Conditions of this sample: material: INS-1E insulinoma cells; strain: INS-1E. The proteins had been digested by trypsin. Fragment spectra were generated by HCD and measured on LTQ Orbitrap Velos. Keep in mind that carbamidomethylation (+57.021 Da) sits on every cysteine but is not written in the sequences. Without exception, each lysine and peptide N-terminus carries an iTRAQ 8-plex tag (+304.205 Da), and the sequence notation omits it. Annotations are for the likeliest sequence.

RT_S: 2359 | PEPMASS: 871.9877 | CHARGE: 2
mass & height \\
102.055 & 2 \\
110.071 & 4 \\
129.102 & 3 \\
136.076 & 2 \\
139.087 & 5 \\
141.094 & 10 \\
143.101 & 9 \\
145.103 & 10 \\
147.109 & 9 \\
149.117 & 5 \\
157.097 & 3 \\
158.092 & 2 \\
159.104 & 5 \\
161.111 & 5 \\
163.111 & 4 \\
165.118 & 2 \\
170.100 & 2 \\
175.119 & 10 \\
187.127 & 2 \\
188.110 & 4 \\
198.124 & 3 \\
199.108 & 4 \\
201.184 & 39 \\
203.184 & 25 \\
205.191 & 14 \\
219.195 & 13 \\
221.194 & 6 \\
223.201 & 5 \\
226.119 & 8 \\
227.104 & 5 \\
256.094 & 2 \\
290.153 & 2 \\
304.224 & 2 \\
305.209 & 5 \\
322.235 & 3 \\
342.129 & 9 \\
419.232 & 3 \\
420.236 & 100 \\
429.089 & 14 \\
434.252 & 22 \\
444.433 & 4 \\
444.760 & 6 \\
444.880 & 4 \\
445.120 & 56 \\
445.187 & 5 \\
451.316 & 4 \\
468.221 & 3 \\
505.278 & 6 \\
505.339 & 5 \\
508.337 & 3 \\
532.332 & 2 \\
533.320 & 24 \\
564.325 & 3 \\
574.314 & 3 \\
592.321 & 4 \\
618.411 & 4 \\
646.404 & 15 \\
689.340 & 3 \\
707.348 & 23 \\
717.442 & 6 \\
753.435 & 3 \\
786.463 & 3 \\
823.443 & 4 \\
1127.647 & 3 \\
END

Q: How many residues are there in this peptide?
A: The peptide has 12 residues.

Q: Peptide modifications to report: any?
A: Modifications to report: none.

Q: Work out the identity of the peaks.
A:
- 305.209: whole tag
- 420.236: b1
- 451.316: y1
- 508.337: y2
- 533.320: b2
- 618.411: a3
- 646.404: b3
- 717.442: b4
- 753.435: y5
- 786.463: b5-H2O

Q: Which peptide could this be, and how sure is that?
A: DILASADTGSGK
Confidence in the match: secure

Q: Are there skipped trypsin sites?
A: Missed sites: 0.